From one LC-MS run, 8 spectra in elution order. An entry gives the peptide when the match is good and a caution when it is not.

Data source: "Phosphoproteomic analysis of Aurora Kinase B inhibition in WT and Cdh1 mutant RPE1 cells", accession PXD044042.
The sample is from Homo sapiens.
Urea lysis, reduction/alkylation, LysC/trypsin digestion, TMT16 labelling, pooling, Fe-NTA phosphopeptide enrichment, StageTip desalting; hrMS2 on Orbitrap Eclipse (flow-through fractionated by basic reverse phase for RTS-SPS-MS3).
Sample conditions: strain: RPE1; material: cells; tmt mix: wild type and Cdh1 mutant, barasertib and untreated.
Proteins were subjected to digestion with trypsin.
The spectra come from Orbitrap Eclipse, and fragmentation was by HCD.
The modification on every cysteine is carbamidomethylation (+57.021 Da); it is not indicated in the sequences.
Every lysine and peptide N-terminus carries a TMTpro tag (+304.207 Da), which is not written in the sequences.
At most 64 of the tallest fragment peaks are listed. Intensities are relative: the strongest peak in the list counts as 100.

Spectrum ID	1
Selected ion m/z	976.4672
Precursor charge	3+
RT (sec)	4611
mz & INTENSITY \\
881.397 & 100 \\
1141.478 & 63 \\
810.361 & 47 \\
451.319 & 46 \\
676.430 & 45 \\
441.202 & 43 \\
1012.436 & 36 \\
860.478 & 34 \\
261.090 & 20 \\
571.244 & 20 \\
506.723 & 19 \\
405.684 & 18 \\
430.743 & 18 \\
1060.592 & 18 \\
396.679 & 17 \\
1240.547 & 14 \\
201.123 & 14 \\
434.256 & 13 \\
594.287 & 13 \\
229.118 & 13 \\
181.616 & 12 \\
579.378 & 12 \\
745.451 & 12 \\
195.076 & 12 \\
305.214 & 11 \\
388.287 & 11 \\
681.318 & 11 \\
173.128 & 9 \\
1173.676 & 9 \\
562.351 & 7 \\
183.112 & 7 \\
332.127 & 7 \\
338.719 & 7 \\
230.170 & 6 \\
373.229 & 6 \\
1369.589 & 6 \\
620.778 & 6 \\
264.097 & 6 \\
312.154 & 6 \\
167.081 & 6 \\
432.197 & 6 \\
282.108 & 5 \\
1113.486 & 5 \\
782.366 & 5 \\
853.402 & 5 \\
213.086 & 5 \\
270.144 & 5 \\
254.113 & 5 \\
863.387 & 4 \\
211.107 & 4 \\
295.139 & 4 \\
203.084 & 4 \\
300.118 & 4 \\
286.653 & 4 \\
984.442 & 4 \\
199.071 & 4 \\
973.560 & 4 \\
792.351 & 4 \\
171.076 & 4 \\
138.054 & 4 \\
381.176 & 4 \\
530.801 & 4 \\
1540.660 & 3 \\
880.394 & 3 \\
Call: ECSEAMEVETSVISIDS[Phospho]PQK
Certainty: high, 99%
Annotation: b5 (881.397) | b7 (1141.478) | b4 (810.361) | y1 (451.319) | y3 (676.430) | b6 (1012.436) | y5-H3PO4 (860.478) | int(ME) (261.090) | y5-H3PO4 2+ (430.743) | y7-H3PO4 (1060.592) | b8 (1240.547) | int(IS) (201.123) | b1 (434.256) | b2 (594.287) | int(EV) (229.118) | y2 (579.378) | y4-H3PO4 (745.451) | tag ion (305.214) | b3 (681.318) | int(IS-CO) (173.128) | y8-H3PO4 (1173.676) | y2-NH3 (562.351) | int(IS-H2O) (183.112) | int(EAM) (332.127) | y3 2+ (338.719) | y4-H3PO4 2+ (373.229) | b9 (1369.589) | a7 (1113.486) | a4 (782.366) | a5 (853.402) | b5-H2O (863.387) | int(EV-H2O) (211.107) | int(AM) (203.084) | a6 (984.442) | y6-H3PO4 (973.560) | b4-H2O (792.351) | y7-H3PO4 2+ (530.801)

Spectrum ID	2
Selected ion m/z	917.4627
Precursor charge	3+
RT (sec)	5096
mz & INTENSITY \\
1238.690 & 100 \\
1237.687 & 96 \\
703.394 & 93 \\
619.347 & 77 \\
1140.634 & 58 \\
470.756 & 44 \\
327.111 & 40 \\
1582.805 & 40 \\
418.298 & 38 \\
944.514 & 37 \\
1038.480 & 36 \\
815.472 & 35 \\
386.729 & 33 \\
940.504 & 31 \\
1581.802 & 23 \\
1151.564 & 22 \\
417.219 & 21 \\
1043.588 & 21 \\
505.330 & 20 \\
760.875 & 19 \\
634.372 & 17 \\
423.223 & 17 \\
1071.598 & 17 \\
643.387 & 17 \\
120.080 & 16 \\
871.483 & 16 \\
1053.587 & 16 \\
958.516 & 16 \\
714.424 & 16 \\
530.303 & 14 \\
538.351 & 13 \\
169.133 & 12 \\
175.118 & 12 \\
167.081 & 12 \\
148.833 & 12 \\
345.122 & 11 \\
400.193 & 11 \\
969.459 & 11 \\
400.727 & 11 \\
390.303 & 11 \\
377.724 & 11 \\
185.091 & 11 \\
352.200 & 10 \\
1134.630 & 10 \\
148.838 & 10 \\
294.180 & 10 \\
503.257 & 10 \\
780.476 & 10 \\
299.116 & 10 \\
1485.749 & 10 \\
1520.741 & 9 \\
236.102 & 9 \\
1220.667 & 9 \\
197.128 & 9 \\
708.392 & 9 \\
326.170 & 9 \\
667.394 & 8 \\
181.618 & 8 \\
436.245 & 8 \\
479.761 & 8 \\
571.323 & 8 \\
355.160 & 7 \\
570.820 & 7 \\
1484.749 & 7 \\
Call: LSES[Phospho]PASLPSCPPVETALINQR
Certainty: high, 99%
Annotation: y11 isotope (1238.690) | y11 (1237.687) | b4-H3PO4 (703.394) | y11 2+ (619.347) | y10 (1140.634) | int(PSC-H2O) (327.111) | y14 isotope (1582.805) | b1 (418.298) | y8 (944.514) | b7-H2O (1038.480) | y7 (815.472) | y14 (1581.802) | b8-H2O (1151.564) | y3 (417.219) | y9 (1043.588) | b2 (505.330) | b3 (634.372) | int(PPVE) (423.223) | b8-H3PO4 (1071.598) | y5 (643.387) | b6-H3PO4 (871.483) | b7-H3PO4 (958.516) | y6 (714.424) | y4 (530.303) | int(PV-CO) (169.133) | y1 (175.118) | int(PS-H2O) (167.081) | int(PSC) (345.122) | y3-NH3 (400.193) | b6 (969.459) | a1 (390.303) | int(PS) (185.091) | int(PPV) (294.180) | y13 isotope (1485.749) | y11-NH3 (1220.667) | int(PV) (197.128) | int(PVE) (326.170) | y10 2+ isotope (571.323) | y10 2+ (570.820) | y13 (1484.749)

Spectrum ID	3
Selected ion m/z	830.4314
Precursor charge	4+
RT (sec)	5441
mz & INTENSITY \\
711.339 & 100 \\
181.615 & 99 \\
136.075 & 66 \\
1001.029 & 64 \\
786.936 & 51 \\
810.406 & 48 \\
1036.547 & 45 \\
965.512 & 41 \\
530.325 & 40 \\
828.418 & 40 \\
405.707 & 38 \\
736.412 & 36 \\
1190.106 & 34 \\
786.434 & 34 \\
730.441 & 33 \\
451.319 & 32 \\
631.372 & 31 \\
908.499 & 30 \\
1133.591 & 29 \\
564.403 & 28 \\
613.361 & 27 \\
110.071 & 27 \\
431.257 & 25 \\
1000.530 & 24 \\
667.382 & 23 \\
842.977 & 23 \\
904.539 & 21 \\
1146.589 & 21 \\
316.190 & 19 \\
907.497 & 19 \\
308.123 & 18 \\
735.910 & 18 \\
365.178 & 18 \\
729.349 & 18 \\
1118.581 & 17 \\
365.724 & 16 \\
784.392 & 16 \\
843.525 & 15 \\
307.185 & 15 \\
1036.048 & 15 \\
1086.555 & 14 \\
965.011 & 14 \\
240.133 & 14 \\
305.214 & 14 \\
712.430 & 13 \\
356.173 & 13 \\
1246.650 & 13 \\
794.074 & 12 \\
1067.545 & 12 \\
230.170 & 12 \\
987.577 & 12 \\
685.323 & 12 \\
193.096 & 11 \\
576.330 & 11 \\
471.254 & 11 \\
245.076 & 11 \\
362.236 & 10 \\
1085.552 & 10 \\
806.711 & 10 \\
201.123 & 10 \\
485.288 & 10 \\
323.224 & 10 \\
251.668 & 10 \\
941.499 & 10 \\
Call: GS[Phospho]VTVLSGYAADEITHCIRPQDIK
Certainty: high, 99%
Annotation: b4-H2O (711.339) | imm(Y) (136.075) | y10 2+ isotope (786.936) | b5-H2O (810.406) | b3-H3PO4 (530.325) | b5 (828.418) | y10 2+ (786.434) | b5-H3PO4 (730.441) | y1 (451.319) | b4-H3PO4 (631.372) | y2 (564.403) | imm(H) (110.071) | b2-H3PO4 (431.257) | y14 2+ (1000.530) | y8 2+ (667.382) | y11 2+ (842.977) | y5 (904.539) | y12 2+ (907.497) | int(SGY) (308.123) | y9 2+ (735.910) | b4 (729.349) | b6-H3PO4 (843.525) | y15 2+ (1036.048) | y13 2+ (965.011) | tag ion (305.214) | b8-H2O (1067.545) | b8-H3PO4 (987.577) | int(DE) (245.076) | b1 (362.236) | b8 (1085.552) | int(VT) (201.123) | b6 (941.499)

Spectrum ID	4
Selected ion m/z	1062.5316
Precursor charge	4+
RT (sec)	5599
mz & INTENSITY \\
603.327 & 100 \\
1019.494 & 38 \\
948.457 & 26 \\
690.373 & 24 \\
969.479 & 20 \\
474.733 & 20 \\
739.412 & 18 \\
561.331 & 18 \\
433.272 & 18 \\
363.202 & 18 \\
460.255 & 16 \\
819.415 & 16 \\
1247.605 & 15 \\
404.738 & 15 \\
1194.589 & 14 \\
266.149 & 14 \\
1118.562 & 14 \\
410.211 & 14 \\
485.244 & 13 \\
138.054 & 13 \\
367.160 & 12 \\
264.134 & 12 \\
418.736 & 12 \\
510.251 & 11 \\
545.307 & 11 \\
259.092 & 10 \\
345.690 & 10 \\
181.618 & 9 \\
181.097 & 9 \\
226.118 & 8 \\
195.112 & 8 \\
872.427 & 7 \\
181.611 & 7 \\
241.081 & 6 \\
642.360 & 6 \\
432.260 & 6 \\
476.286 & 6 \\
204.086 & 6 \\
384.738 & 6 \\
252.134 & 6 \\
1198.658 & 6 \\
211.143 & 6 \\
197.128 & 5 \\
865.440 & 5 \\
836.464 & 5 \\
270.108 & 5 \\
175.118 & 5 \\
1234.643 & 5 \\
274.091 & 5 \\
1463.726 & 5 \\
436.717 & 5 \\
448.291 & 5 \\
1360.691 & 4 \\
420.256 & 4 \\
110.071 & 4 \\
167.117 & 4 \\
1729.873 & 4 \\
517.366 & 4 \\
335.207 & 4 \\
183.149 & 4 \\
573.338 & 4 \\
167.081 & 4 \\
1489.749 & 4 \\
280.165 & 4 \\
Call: QQEEEAVELQPPPPAPLS[Phospho]PPPPAPTAPQPPGDPLMSR
Certainty: fairly high, 90%
Annotation: y5 (603.327) | b6 (1019.494) | b5 (948.457) | b3 (690.373) | y9 (969.479) | b2 (561.331) | b1 (433.272) | int(PPPA) (363.202) | int(PPPPA) (460.255) | b4 (819.415) | b8 (1247.605) | y11 (1194.589) | int(PPA) (266.149) | b7 (1118.562) | y9 2+ (485.244) | int(PPGD) (367.160) | int(EE) (259.092) | int(QP) (226.118) | int(PP) (195.112) | y8 (872.427) | int(EE-H2O) (241.081) | int(PPAPL) (476.286) | int(PPG) (252.134) | int(PL) (211.143) | int(PGD) (270.108) | y1 (175.118) | y14 (1463.726) | y8 2+ (436.717) | b9 (1360.691) | int(PP-CO) (167.117) | int(PL-CO) (183.149) | int(PPPAPL) (573.338)

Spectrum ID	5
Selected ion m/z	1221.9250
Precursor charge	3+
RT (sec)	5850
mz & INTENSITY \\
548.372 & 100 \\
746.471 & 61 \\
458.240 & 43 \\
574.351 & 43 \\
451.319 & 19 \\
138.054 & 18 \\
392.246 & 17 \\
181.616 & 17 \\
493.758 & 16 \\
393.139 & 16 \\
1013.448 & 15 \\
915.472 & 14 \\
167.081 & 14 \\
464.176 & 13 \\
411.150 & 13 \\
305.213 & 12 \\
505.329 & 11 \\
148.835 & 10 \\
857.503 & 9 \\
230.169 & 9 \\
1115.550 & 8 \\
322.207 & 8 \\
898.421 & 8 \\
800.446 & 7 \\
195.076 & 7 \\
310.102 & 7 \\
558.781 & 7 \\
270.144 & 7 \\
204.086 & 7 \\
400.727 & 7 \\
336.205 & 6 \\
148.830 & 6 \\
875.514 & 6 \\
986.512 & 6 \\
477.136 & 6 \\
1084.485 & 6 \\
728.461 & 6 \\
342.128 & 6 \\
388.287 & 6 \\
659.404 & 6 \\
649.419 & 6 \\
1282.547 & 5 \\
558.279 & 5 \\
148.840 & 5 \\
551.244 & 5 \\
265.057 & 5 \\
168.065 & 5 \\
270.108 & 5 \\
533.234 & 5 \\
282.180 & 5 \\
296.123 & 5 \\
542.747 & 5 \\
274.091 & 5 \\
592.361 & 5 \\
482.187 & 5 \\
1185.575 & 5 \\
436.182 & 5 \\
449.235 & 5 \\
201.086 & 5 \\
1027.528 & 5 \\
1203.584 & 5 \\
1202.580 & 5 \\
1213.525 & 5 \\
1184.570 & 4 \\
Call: SLS[Phospho]PEDAESLSVLSVPS[Phospho]PDTANQEPTPK
Certainty: low, 40%
Close rivals: SLS[Phospho]PEDAESLS[Phospho]VLSVPSPDTANQEPTPK, very low, 20%; SLS[Phospho]PEDAESLSVLS[Phospho]VPSPDTANQEPTPK, very low, 15%; SLS[Phospho]PEDAESLSVLSVPSPDT[Phospho]ANQEPTPK, very low, 5%
Annotation, taking the likeliest candidate: y2 (548.372) | y4 (746.471) | b3-H3PO4 (574.351) | y1 (451.319) | b1 (392.246) | b6 (1013.448) | b6-H3PO4 (915.472) | tag ion (305.213) | b2 (505.329) | y5-H2O (857.503) | b8-H3PO4 (1115.550) | b5 (898.421) | b5-H3PO4 (800.446) | y5 (875.514) | b7-H3PO4 (986.512) | int(PS[Phospho]PD) (477.136) | b7 (1084.485) | y4-H2O (728.461) | int(PED) (342.128) | y3 (649.419) | b9-H2O (1282.547) | int(S[Phospho]P) (265.057) | int(AE) (201.086) | b9-H3PO4 isotope (1203.584) | b9-H3PO4 (1202.580) | b8 (1213.525)

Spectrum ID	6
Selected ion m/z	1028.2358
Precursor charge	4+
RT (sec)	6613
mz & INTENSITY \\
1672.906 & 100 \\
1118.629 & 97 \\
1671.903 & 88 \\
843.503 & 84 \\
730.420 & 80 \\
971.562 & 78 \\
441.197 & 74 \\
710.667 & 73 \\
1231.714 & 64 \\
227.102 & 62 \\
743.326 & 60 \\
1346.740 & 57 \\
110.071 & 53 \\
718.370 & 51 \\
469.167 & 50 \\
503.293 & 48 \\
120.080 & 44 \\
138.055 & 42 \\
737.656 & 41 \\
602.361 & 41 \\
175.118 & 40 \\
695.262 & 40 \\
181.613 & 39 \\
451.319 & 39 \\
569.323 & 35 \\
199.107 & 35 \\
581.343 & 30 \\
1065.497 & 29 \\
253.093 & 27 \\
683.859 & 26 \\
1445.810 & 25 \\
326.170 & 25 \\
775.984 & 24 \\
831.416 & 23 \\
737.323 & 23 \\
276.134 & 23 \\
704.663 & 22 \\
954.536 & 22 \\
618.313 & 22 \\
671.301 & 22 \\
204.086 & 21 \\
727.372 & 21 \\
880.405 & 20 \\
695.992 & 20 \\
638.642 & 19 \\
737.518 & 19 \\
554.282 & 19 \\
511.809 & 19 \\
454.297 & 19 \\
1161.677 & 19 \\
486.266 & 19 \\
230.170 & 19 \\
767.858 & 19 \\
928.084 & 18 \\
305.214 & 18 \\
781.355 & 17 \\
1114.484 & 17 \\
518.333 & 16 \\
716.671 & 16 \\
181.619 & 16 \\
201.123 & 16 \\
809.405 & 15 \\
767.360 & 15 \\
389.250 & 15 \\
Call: KTS[Phospho]DDGGDS[Phospho]PEHDTDIPEVDLFQLQVNTLR
Certainty: medium, 75%
Close rivals: KT[Phospho]SDDGGDS[Phospho]PEHDTDIPEVDLFQLQVNTLR, very low, 20%
Annotation, taking the likeliest candidate: y14 isotope (1672.906) | y9 (1118.629) | y14 (1671.903) | y7 (843.503) | y6 (730.420) | y8 (971.562) | int(PEVD) (441.197) | y10 (1231.714) | int(PE) (227.102) | y11 (1346.740) | imm(H) (110.071) | int(HDTD) (469.167) | y4 (503.293) | imm(F) (120.080) | y5 (602.361) | y1 (175.118) | int(PEHDTD) (695.262) | b5-H3PO4 2+ (569.323) | int(PE-CO) (199.107) | int(HD) (253.093) | b8-H3PO4 2+ (683.859) | y12 (1445.810) | int(DIP) (326.170) | b15 3+ (775.984) | int(FQ) (276.134) | y8-NH3 (954.536) | b5 2+ (618.313) | b11-H3PO4 2+ (880.405) | b1 (737.518) | int(PEVDL) (554.282) | b4-H3PO4 2+ (511.809) | b3-H3PO4 2+ (454.297) | y4-NH3 (486.266) | b9-H3PO4 2+ isotope (767.858) | tag ion (305.214) | b15-H3PO4 2+ (1114.484) | b9-H3PO4 2+ (767.360) | y3 (389.250)

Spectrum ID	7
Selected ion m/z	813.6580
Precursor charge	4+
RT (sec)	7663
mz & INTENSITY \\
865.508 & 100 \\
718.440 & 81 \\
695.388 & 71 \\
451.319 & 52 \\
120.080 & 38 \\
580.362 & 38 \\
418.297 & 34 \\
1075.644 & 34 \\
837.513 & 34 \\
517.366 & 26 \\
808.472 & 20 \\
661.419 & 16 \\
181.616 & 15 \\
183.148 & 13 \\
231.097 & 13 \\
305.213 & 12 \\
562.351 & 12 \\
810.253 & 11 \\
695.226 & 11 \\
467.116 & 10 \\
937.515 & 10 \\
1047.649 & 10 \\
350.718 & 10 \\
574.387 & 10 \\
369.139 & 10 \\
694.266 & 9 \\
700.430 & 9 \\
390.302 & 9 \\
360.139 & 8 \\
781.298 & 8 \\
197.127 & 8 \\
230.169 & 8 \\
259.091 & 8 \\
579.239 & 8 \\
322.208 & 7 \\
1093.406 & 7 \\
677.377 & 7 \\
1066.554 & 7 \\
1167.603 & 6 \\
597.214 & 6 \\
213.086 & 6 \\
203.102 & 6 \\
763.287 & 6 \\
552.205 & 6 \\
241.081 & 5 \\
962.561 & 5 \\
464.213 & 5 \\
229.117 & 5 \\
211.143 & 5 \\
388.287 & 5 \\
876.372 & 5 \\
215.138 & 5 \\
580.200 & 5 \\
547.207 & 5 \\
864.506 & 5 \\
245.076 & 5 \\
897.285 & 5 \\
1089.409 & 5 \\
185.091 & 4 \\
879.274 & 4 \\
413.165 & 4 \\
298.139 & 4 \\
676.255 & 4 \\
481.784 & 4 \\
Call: LVGSGFPLPS[Phospho]SDLDDSLTEEIDEK
Certainty: very low, 35%
Close rivals: LVGSGFPLPSS[Phospho]DLDDSLTEEIDEK, very low, 35%; LVGSGFPLPSSDLDDS[Phospho]LTEEIDEK, very low, 30%
Annotation, taking the likeliest candidate: b6 (865.508) | b5 (718.440) | y3 (695.388) | y1 (451.319) | imm(F) (120.080) | y2 (580.362) | b1 (418.297) | b8 (1075.644) | a6 (837.513) | b2 (517.366) | y4 (808.472) | b4 (661.419) | int(PL-CO) (183.148) | int(TE) (231.097) | tag ion (305.213) | y2-H2O (562.351) | int(PS[Phospho]SDLD) (695.226) | int(PS[Phospho]SD) (467.116) | y5 (937.515) | a8 (1047.649) | b3 (574.387) | b5-H2O (700.430) | a1 (390.302) | int(TEE) (360.139) | int(LT-H2O) (197.127) | int(EE) (259.091) | y3-H2O (677.377) | y6 (1066.554) | y7 (1167.603) | int(TE-H2O) (213.086) | int(TE-CO) (203.102) | int(EE-H2O) (241.081) | b7 (962.561) | int(DL) (229.117) | int(PL) (211.143) | int(LT) (215.138) | int(PS[Phospho]SDL) (580.200) | int(DE) (245.076)

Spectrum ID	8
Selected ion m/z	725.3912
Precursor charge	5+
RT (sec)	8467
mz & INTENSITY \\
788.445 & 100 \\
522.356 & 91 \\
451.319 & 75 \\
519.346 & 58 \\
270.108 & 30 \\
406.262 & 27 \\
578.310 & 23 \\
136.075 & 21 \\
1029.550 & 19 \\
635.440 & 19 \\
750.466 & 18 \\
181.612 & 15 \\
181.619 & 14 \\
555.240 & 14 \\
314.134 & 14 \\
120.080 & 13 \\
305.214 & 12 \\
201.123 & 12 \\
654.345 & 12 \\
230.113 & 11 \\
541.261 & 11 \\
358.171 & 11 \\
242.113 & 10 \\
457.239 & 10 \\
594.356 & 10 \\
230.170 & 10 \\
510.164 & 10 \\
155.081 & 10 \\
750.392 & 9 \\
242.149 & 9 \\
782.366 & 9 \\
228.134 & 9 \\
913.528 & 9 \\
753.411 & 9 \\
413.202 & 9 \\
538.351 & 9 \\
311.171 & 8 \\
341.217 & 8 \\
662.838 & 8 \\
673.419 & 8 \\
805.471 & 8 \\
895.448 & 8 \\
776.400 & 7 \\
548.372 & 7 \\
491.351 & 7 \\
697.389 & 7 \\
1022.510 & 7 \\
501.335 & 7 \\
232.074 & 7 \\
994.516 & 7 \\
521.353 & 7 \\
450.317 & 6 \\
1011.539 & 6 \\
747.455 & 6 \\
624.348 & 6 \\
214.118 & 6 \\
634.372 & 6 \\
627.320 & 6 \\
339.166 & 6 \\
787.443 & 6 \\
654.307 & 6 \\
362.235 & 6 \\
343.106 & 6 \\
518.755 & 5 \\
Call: TLPGDPGSPTDVQLVTQQVIQCAYDIAK
Certainty: fairly high, 90%
Annotation: b5 (788.445) | y2 (522.356) | y1 (451.319) | b2 (519.346) | int(PGD) (270.108) | b1 (406.262) | imm(Y) (136.075) | b8 (1029.550) | y3 (635.440) | y4 (750.466) | int(PGSPTD) (555.240) | int(PTD) (314.134) | tag ion (305.214) | int(VT) (201.123) | int(PTDVQL) (654.345) | int(TQ) (230.113) | int(PTDVQ) (541.261) | int(TQQ) (358.171) | int(PGS) (242.113) | int(VTQQ) (457.239) | int(CAYD) (510.164) | int(PG) (155.081) | int(QL) (242.149) | int(VQ) (228.134) | y5 (913.528) | int(PTDV) (413.202) | int(VQL) (341.217) | b4 (673.419) | a2 (491.351) | b2-H2O (501.335) | int(CA) (232.074) | b8-H2O (1011.539) | int(PGSP) (339.166)